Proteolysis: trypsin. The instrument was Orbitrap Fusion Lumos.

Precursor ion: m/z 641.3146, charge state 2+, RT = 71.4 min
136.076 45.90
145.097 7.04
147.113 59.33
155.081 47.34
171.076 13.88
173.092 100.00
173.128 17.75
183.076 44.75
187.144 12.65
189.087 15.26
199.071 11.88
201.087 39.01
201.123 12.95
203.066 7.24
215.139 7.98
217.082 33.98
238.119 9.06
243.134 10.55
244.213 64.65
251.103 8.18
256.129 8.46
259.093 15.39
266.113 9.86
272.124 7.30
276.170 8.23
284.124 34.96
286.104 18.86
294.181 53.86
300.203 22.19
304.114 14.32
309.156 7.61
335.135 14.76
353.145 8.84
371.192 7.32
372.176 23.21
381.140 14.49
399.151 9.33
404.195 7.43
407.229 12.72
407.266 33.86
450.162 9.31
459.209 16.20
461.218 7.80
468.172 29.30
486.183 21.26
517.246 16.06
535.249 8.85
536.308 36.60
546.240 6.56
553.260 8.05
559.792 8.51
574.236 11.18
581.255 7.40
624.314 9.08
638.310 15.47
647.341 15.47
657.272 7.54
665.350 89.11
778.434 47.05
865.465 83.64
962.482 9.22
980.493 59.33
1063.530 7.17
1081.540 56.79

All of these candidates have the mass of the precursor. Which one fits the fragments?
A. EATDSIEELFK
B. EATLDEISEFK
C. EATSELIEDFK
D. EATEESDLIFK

A: EATDSIEELFK.

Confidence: very strong, 99%
Fragment annotation: y1 = 147.113; a2 = 173.092; int(SI-CO) = 173.128; b2-H2O = 183.076; int(TD-CO) = 189.087; int(TD-H2O) = 199.071; b2 = 201.087; int(SI) = 201.123; int(DS) = 203.066; int(IE-CO) = 215.139; int(TD) = 217.082; int(IE) = 243.134; int(EE) = 259.093; y2-H2O = 276.170; b3-H2O = 284.124; int(TDS-H2O) = 286.104; y2 = 294.181; int(TDS) = 304.114; int(IEE) = 372.176; b4-H2O = 399.151; y3 = 407.266; int(SIEE) = 459.209; b5-H2O = 486.183; y4 = 536.308; y5-H2O = 647.341; y5 = 665.350; y6 = 778.434; y7 = 865.465; y8-H2O = 962.482; y8 = 980.493; y9-H2O = 1063.530; y9 = 1081.540